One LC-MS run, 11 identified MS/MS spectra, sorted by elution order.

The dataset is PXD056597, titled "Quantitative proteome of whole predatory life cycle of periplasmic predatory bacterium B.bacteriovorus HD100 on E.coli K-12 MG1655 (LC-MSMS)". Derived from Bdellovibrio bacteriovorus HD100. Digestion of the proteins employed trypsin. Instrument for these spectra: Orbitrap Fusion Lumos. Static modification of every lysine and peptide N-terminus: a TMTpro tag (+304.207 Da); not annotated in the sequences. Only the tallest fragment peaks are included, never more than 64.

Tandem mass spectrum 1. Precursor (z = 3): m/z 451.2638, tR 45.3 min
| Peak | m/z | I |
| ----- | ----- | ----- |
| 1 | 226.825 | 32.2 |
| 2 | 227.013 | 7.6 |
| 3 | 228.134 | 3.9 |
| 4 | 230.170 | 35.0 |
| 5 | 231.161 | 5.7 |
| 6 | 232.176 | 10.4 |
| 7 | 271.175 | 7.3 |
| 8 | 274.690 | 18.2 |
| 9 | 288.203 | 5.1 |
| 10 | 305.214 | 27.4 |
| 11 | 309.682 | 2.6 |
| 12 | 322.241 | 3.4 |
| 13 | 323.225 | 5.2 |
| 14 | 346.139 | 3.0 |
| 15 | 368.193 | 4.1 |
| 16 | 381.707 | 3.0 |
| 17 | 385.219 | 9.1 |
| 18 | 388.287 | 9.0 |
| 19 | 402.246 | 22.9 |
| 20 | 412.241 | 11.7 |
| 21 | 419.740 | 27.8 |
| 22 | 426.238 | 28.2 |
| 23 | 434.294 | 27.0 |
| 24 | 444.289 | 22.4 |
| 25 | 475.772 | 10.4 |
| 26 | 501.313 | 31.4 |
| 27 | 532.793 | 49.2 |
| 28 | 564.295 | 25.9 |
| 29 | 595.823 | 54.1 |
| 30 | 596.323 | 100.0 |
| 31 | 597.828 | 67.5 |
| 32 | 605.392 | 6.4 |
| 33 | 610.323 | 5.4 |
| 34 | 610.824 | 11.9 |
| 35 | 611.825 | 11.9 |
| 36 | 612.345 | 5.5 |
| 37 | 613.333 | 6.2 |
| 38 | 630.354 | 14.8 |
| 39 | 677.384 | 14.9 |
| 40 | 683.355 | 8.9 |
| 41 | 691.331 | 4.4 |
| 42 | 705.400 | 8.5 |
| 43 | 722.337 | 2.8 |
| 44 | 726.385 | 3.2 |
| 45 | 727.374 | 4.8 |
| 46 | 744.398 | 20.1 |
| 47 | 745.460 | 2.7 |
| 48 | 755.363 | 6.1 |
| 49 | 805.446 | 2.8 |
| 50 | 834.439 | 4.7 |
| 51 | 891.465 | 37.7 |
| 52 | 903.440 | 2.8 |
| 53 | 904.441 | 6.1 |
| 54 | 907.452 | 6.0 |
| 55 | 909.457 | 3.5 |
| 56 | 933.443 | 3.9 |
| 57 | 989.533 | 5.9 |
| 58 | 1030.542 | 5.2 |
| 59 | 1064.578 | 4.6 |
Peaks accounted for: b6++ = 532.793 | y7 = 891.465 | y4 = 501.313 | b4++ = 426.238 | intact tag = 305.214 | y3 = 402.246 | y6 = 744.398 | y5 = 630.354 | b5++ = 475.772 | y3-NH3 = 385.219 | b3-NH3 = 705.400 | y2-NH3 = 271.175 | y5-NH3 = 613.333 | b1++ = 231.161 | y5-H2O = 612.345 | y2 = 288.203 | y6-NH3 = 727.374 | b4-NH3 = 834.439 | b6 = 1064.578 | y6-H2O = 726.385
What it could be:
1. RFNEVNIR | 99%
PTMs: only the fixed ones
Matched intensity: 34%

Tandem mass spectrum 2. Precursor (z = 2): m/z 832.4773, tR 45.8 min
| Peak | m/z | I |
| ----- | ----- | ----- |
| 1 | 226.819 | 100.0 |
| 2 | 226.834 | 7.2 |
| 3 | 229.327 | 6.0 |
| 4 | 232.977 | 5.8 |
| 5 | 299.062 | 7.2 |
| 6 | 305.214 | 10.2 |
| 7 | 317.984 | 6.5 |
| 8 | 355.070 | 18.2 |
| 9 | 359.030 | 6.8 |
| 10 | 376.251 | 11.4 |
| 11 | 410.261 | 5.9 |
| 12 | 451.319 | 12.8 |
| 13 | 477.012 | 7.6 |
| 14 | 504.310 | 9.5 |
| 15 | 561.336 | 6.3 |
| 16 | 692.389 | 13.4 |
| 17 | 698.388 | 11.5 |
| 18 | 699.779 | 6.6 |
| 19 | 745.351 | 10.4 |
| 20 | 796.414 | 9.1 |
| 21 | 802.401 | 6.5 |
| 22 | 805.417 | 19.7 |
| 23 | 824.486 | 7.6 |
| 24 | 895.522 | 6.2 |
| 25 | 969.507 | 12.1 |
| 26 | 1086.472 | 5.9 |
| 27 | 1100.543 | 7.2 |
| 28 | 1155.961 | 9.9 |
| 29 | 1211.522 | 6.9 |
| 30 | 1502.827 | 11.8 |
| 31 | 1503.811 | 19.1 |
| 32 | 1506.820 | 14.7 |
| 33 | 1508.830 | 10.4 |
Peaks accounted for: y1 = 451.319 | b7 = 969.507 | b4 = 698.388 | b1 = 376.251 | intact tag = 305.214 | b2 = 504.310 | y4 = 824.486 | b8 = 1100.543 | b3 = 561.336 | y5 = 895.522
What it could be:
1. AQGHAAEMLK | 99%
PTMs: only the fixed ones
Matched intensity: 23%

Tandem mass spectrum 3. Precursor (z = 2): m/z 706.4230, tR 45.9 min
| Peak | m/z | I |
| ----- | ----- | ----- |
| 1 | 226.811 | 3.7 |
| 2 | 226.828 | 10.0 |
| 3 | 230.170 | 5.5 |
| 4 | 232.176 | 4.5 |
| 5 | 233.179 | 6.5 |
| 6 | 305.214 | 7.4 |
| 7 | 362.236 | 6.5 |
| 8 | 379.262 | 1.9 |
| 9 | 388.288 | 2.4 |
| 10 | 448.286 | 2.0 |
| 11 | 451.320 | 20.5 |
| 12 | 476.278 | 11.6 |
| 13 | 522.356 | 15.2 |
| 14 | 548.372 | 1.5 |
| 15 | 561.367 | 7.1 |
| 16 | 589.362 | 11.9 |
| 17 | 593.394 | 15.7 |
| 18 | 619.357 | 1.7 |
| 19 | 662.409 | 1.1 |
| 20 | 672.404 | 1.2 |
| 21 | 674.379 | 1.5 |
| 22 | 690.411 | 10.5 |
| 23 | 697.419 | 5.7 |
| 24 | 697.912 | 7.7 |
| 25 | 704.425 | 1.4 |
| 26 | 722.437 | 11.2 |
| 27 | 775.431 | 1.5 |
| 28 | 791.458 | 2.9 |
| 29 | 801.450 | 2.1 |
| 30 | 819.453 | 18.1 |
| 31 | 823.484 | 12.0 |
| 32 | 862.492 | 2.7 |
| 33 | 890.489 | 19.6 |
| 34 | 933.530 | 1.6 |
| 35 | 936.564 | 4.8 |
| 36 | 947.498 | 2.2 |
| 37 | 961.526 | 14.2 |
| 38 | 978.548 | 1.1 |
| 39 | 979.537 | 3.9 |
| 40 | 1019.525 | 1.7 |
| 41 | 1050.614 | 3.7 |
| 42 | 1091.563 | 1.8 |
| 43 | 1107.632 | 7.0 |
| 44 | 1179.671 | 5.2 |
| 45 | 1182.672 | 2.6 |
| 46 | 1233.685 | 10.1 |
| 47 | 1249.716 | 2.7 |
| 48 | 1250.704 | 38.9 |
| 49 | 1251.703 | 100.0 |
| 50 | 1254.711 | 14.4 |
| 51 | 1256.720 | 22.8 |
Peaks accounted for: y1 = 451.320 | b6 = 890.489 | b5 = 819.453 | y3 = 593.394 | y2 = 522.356 | b7 = 961.526 | y5 = 823.484 | b3 = 589.362 | b2 = 476.278 | y4 = 722.437 | b4 = 690.411 | parent-NH3++ = 697.912 | intact tag = 305.214 | a3 = 561.367 | b1 = 362.236 | parent-H2O++ = 697.419 | y6 = 936.564 | y7 = 1050.614 | a5 = 791.458 | a6 = 862.492 | b5-H2O = 801.450 | a2 = 448.286 | a7 = 933.530 | y4-H2O = 704.425 | b4-H2O = 672.404
What it could be:
1. GNLTEAAK | 99%
PTMs: only the fixed ones
Matched intensity: 46%

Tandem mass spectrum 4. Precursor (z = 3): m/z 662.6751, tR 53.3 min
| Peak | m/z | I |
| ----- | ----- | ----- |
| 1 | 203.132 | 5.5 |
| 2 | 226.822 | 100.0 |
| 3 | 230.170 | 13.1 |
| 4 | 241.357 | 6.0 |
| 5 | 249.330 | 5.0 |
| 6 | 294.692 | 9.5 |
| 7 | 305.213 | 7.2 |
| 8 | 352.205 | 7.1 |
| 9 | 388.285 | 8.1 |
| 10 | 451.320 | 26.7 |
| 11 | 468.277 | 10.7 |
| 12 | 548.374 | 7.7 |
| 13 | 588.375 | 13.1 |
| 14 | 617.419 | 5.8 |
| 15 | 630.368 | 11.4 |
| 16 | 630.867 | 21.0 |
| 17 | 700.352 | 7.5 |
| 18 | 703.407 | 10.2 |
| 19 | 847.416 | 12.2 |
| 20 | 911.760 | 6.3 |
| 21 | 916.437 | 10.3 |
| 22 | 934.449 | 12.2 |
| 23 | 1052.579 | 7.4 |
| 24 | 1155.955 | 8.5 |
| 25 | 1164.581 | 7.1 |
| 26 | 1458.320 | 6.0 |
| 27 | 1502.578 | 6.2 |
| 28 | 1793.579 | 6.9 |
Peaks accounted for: y1 = 451.320 | y2 = 588.375 | b5 = 934.449 | b4 = 847.416 | b1 = 468.277 | b5-H2O = 916.437 | y3 = 703.407 | y2++ = 294.692 | b3-H2O = 700.352 | y6 = 1052.579 | intact tag = 305.213 | y3++ = 352.205
What it could be:
1. YYSESFTTDHK | 99%
PTMs: only the fixed ones
Matched intensity: 37%

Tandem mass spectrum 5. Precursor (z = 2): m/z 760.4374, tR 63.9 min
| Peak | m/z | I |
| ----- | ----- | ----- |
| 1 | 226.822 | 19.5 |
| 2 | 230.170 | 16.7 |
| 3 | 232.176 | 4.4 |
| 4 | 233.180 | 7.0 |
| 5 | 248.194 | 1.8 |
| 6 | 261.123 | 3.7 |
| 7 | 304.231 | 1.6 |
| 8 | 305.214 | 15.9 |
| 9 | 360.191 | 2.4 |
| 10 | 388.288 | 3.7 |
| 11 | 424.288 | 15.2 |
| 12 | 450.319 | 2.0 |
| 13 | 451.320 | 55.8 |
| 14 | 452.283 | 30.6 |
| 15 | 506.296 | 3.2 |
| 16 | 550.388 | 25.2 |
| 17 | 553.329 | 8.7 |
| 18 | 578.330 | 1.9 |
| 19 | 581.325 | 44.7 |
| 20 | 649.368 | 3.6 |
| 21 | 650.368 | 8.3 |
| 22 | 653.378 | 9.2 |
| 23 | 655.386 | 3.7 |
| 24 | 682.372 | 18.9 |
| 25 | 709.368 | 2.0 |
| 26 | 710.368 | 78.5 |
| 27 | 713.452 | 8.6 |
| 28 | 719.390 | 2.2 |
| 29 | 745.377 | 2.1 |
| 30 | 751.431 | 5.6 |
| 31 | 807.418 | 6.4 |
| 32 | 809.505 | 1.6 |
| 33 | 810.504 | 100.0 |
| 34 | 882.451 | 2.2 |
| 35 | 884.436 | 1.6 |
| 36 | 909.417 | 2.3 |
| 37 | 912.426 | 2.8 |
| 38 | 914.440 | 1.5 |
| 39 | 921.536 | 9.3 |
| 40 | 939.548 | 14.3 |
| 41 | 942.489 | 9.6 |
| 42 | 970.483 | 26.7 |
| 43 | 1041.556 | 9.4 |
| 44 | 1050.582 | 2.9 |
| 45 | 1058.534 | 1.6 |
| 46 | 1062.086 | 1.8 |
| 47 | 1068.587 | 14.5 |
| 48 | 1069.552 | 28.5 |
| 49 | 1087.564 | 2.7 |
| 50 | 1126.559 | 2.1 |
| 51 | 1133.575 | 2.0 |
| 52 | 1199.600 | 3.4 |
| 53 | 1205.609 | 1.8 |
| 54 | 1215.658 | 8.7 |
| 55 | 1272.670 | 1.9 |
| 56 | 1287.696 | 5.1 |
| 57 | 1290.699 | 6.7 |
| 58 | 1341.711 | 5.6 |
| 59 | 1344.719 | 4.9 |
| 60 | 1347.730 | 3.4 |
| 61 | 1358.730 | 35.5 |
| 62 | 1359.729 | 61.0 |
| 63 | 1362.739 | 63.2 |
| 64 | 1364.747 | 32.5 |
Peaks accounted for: y4 = 810.504 | b3 = 710.368 | y1 = 451.320 | b2 = 581.325 | b1 = 452.283 | b6 = 1069.552 | b5 = 970.483 | y2 = 550.388 | a3 = 682.372 | intact tag = 305.214 | a1 = 424.288 | y6 = 1068.587 | y5 = 939.548 | a5 = 942.489 | a6 = 1041.556 | y5-H2O = 921.536 | a2 = 553.329 | y3 = 713.452 | b4 = 807.418 | parent-H2O++ = 751.431 | int PY = 261.123 | y6-H2O = 1050.582 | int PYV = 360.191
What it could be:
1. FEEPYVK | 99%
PTMs: only the fixed ones
Matched intensity: 61%

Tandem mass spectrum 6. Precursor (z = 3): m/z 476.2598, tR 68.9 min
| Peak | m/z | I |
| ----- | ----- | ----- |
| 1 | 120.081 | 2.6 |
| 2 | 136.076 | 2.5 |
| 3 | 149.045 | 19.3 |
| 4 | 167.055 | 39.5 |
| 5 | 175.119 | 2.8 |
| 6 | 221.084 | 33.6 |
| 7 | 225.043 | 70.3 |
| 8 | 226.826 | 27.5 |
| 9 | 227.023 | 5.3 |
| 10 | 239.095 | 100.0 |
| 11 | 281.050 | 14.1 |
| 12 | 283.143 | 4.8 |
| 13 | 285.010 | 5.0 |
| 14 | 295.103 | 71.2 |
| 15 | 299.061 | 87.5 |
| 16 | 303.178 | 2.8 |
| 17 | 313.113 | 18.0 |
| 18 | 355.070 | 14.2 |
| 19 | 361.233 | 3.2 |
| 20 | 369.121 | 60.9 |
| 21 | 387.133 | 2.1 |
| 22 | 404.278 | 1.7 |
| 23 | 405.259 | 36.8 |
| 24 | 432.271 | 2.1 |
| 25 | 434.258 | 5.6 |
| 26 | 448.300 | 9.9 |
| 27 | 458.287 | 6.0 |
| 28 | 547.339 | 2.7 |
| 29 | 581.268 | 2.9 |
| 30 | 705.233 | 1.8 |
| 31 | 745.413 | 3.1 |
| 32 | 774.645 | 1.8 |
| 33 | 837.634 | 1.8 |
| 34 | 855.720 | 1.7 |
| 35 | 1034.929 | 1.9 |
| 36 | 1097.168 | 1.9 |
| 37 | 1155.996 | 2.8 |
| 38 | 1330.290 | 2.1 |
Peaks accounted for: b1 = 434.258 | y4 = 581.268 | y2 = 303.178 | y1 = 175.119 | b2 = 547.339 | immonium Y = 136.076
What it could be:
1. EIWIYDQR | 90%
PTMs: only the fixed ones
Matched intensity: 3%

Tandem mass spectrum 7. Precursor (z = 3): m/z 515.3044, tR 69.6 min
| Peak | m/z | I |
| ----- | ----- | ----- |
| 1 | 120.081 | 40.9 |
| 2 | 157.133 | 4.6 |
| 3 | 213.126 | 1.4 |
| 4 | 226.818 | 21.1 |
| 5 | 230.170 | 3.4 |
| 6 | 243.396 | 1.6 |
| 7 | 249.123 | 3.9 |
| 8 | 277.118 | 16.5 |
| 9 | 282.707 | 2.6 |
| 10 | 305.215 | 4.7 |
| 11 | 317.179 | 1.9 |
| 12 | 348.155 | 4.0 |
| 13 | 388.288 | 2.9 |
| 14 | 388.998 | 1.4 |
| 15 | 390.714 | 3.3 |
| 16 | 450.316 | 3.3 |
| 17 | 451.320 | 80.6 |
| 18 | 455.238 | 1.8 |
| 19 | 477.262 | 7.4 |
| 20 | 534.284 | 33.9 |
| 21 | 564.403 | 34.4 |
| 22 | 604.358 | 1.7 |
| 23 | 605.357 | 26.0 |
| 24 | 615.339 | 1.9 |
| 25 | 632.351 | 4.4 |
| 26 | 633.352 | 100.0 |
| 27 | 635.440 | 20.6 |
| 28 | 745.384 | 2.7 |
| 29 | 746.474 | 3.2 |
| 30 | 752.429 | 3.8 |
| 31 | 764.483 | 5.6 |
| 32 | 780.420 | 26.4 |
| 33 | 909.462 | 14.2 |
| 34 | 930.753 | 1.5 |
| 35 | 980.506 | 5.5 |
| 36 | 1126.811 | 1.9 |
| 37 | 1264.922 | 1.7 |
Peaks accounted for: b4 = 633.352 | y1 = 451.320 | immonium F = 120.081 | y2 = 564.403 | b3 = 534.284 | b5 = 780.420 | a4 = 605.357 | y3 = 635.440 | int FE = 277.118 | b6 = 909.462 | b2 = 477.262 | y4 = 764.483 | b7 = 980.506 | intact tag = 305.215 | int FEA = 348.155 | int FE-CO = 249.123 | a5 = 752.429 | y4-H2O = 746.474 | y2++ = 282.707 | b4-H2O = 615.339
What it could be:
1. GDGVFEAIK | 99%
PTMs: only the fixed ones
Matched intensity: 88%

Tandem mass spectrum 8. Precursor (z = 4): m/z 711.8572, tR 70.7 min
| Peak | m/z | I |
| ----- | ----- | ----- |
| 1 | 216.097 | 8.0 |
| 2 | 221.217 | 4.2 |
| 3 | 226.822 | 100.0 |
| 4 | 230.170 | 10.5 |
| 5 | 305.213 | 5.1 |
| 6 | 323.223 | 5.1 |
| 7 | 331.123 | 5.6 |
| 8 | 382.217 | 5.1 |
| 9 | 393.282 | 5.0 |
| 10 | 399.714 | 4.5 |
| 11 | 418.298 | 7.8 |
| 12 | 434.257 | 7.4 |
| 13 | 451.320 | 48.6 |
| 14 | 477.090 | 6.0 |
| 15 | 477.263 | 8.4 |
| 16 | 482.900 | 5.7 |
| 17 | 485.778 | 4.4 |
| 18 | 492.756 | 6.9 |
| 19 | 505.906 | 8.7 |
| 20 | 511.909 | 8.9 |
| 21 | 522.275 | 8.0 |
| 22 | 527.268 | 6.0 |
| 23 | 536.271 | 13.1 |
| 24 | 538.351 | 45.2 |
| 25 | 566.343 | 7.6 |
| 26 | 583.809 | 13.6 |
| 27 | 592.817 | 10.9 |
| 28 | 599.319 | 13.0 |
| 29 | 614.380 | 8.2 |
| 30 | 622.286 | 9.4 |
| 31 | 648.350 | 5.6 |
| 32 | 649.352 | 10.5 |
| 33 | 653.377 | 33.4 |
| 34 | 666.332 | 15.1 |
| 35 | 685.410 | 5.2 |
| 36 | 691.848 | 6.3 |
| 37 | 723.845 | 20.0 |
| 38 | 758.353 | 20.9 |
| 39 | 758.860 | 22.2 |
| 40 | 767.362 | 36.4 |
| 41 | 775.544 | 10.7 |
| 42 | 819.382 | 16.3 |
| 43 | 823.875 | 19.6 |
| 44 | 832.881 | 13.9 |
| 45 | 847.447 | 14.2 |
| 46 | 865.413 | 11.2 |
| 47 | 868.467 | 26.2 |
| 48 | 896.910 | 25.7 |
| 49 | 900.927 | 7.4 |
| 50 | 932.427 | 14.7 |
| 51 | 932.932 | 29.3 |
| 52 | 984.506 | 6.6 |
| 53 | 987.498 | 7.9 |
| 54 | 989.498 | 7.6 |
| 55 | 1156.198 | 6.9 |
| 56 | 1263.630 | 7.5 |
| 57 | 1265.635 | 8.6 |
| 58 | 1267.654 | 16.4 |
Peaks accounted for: y1 = 451.320 | y2 = 538.351 | b11++ = 767.362 | y3 = 653.377 | b14++ isotope = 932.932 | y5 = 868.467 | b13++ = 896.910 | b11-H2O++ isotope = 758.860 | b11-H2O++ = 758.353 | b10++ = 723.845 | b12-H2O++ = 823.875 | b9-CH4SO = 1267.654 | b9++ = 666.332 | b14++ = 932.427 | b5 = 847.447 | b12++ = 832.881 | b8-H2O++ = 583.809 | b7++ = 536.271 | b8++ = 592.817 | b2 = 477.263 | int SQ = 216.097 | b6++ = 492.756 | b6 = 984.506 | b7-H2O++ = 527.268 | int SQD = 331.123 | intact tag = 305.213 | y4-H2O++ = 382.217
What it could be:
1. GDQEIHSLM[Oxidation]DSMQAISQDSK | 99%
PTMs: oxidation on M9
Matched intensity: 59%

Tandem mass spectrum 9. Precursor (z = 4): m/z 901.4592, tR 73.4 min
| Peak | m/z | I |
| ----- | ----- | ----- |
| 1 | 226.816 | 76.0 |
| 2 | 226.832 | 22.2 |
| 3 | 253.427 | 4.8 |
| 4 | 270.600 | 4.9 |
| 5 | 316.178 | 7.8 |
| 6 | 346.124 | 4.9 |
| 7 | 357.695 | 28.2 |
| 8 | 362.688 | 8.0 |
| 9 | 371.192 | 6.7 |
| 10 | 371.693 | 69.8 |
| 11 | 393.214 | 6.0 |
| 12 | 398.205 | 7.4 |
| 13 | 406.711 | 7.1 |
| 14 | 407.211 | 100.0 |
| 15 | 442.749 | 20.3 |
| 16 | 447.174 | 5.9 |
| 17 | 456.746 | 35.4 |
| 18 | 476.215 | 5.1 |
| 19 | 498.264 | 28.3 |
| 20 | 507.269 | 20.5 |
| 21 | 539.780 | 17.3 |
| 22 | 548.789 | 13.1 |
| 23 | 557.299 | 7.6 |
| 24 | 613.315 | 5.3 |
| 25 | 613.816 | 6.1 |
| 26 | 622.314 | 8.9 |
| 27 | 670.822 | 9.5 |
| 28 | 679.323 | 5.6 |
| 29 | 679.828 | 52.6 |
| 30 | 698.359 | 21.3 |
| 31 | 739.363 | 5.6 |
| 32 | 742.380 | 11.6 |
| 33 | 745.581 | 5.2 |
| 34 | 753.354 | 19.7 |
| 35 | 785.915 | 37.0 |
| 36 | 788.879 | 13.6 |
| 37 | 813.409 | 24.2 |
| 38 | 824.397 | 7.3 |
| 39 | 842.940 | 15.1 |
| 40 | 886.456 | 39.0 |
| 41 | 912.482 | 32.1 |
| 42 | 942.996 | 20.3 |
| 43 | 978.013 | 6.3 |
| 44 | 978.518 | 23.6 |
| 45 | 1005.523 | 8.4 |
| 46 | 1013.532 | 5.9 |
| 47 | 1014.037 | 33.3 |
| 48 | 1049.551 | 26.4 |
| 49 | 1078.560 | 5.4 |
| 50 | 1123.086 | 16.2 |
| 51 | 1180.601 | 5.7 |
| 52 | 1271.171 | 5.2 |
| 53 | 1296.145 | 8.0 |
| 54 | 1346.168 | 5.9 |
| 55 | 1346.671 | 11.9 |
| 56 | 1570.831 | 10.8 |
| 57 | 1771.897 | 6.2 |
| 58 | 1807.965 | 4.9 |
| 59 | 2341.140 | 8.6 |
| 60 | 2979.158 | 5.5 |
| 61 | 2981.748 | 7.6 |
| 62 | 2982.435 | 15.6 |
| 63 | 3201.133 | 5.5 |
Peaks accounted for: b5++ = 407.211 | b4++ = 371.693 | b10++ = 679.828 | y12++ = 886.456 | y10++ = 785.915 | b6++ = 456.746 | y15++ = 1014.037 | b6 = 912.482 | b7-H2O++ = 498.264 | y16++ = 1049.551 | b5 = 813.409 | y14++ = 978.518 | y5 = 698.359 | b7++ = 507.269 | y13++ = 942.996 | b11++ = 753.354 | y17++ = 1123.086 | y11++ = 842.940 | b12++ = 788.879 | b8-H2O++ = 548.789 | y21++ isotope = 1346.671 | b4 = 742.380 | y10 = 1570.831 | b10-H2O++ = 670.822 | b9++ = 622.314 | y15-NH3++ = 1005.523 | b4-H2O++ = 362.688 | b2 = 557.299 | b5-H2O++ = 398.205 | b13++ = 824.397 | y12 = 1771.897 | b9-H2O++ isotope = 613.816 | int TTED = 447.174 | y21++ = 1346.168 | b7 = 1013.532 | y18++ = 1180.601 | b9-H2O++ = 613.315 | int TED = 346.124
What it could be:
1. HDGQAVTTEDFAAAISNPNNKDFTQFR | 99%
PTMs: only the fixed ones
Matched intensity: 73%

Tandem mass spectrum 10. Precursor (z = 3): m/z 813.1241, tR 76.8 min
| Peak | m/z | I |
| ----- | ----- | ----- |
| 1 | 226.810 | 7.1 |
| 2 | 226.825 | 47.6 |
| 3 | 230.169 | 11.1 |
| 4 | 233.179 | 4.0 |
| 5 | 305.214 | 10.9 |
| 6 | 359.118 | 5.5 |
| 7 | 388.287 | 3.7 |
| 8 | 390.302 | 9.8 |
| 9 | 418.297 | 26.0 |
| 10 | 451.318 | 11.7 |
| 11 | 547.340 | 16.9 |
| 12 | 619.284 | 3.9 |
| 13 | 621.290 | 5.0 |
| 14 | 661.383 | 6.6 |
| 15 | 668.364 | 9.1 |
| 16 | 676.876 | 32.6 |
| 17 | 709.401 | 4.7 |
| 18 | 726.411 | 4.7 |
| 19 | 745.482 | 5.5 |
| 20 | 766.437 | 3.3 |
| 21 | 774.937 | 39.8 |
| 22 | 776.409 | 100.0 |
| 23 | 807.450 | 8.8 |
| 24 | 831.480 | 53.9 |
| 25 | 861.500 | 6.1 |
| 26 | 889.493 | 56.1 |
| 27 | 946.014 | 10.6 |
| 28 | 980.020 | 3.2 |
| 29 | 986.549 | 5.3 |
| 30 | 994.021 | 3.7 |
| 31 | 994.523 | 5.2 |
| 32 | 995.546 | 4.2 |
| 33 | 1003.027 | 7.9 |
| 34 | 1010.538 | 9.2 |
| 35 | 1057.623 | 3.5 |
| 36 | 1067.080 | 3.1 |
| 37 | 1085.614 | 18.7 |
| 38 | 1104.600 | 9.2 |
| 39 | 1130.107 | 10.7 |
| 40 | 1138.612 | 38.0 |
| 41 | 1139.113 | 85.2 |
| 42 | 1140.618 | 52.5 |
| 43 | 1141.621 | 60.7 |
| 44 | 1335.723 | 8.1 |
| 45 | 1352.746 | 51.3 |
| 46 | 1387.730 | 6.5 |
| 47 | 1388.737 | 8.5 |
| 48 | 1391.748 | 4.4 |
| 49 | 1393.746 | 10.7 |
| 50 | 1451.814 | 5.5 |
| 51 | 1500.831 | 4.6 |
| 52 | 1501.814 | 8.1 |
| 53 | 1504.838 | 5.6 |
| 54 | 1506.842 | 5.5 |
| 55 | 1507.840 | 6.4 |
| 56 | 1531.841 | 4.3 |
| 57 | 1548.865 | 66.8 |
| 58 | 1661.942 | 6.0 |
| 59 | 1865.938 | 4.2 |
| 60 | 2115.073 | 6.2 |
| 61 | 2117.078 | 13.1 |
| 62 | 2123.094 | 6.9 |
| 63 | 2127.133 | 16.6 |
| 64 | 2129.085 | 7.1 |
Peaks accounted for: b4 = 776.409 | y11 = 1548.865 | b5 = 889.493 | y12++ = 831.480 | y9 = 1352.746 | y11++ = 774.937 | y9++ = 676.876 | b1 = 418.297 | b7 = 1085.614 | b2 = 547.340 | y1 = 451.318 | intact tag = 305.214 | y14++ = 946.014 | a1 = 390.302 | y15++ = 1010.538 | y9-NH3++ = 668.364 | parent-NH3+++ = 807.450 | y9-NH3 = 1335.723 | b3 = 661.383 | a5 = 861.500 | y12 = 1661.942 | y10 = 1451.814 | int END = 359.118 | b6 = 986.549 | b15++ isotope = 994.523 | y3 = 709.401 | y10++ = 726.411 | y11-NH3 = 1531.841 | y5-NH3 = 995.546 | b15++ = 994.021 | a7 = 1057.623
What it could be:
1. LENDIPVPGSVFREEK | 99%
PTMs: only the fixed ones
Matched intensity: 56%

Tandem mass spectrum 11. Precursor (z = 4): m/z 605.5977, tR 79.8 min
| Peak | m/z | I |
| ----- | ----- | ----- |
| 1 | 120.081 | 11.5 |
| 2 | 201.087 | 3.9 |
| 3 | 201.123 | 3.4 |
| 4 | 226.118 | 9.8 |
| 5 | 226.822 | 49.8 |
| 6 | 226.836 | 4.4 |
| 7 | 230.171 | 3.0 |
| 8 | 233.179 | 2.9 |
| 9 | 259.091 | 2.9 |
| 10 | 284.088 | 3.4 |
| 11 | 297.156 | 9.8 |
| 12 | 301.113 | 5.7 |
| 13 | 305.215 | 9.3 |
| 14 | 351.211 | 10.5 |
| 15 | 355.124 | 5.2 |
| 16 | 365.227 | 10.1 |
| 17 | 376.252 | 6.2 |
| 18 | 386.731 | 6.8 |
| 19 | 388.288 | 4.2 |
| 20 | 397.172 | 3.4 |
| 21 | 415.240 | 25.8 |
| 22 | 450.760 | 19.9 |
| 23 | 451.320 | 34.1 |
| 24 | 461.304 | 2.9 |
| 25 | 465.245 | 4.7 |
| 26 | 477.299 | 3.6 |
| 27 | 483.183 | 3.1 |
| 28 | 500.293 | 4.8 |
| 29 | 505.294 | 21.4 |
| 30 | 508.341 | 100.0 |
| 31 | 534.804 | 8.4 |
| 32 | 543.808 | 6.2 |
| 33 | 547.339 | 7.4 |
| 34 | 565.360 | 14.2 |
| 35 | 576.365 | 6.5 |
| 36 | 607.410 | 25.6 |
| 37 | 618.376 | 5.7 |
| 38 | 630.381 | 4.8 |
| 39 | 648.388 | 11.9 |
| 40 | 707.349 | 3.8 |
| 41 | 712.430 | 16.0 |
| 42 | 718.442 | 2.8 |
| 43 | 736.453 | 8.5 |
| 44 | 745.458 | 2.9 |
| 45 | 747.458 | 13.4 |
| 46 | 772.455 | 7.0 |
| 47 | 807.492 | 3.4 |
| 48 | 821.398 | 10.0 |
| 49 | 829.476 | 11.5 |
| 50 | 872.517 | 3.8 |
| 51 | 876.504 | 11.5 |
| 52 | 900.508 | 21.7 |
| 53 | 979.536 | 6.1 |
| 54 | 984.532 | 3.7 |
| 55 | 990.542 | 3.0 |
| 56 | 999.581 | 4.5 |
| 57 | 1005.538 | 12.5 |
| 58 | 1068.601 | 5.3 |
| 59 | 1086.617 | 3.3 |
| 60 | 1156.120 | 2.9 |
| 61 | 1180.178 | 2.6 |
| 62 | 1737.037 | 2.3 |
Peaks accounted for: y2 = 508.341 | y1 = 451.320 | y3 = 607.410 | b7 = 900.508 | b2 = 505.294 | b6 = 829.476 | int PAG = 226.118 | int PAGA = 297.156 | intact tag = 305.215 | y4 = 736.453 | b5 = 772.455 | a3 = 576.365 | b1 = 376.252 | y7 = 979.536 | int QGD = 301.113 | b9-H2O = 1068.601 | b8 = 999.581 | int AE = 201.087 | a7 = 872.517 | a2 = 477.299 | int SL = 201.123 | y5 = 807.492 | b9 = 1086.617 | y4-H2O = 718.442
What it could be:
1. AEVPAGAVSLLQGDAEVGK | 99%
PTMs: only the fixed ones
Matched intensity: 50%